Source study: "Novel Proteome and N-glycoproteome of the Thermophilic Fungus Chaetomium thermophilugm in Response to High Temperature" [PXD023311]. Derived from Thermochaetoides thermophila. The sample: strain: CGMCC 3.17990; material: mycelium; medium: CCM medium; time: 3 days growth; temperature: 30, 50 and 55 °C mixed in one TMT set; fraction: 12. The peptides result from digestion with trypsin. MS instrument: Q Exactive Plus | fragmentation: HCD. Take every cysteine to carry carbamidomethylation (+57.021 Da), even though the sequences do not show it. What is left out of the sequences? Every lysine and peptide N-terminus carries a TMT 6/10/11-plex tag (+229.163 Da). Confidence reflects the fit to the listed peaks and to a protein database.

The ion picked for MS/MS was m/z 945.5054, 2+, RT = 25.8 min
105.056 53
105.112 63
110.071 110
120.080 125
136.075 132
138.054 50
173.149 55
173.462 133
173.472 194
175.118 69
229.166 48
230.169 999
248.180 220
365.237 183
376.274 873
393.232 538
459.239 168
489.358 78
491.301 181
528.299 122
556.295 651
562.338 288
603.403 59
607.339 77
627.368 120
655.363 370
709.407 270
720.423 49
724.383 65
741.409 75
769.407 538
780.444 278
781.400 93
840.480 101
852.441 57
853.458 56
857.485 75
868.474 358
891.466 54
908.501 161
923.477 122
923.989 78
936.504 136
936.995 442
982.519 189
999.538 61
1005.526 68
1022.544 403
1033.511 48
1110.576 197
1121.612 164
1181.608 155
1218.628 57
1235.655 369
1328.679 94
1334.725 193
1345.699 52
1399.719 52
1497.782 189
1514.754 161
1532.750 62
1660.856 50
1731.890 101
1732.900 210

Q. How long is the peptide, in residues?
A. 12 residues long.

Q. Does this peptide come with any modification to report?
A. No, none.

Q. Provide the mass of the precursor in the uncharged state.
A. The calculation (m/z − 1.00728) × 2 returns 1888.996 Da.

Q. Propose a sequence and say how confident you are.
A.
- YYVNVNQAFADK 0.99

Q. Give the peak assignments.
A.
F immonium	120.080
Y immonium	136.075
cleaved tag	230.169
a1	365.237
y1	376.274
b1	393.232
y2	491.301
a2	528.299
b2	556.295
y3	562.338
a3	627.368
b3	655.363
y4	709.407
a4	741.409
b4	769.407
y5	780.444
a5	840.480
b5	868.474
y6-NH3	891.466
y6	908.501
prec-H2O^2+	936.504
prec-NH3^2+	936.995
b6	982.519
y7-NH3	1005.526
y7	1022.544
b7	1110.576
y8	1121.612
b8	1181.608
y9-NH3	1218.628
y9	1235.655
b9	1328.679
y10	1334.725
b10	1399.719
y11	1497.782
b11	1514.754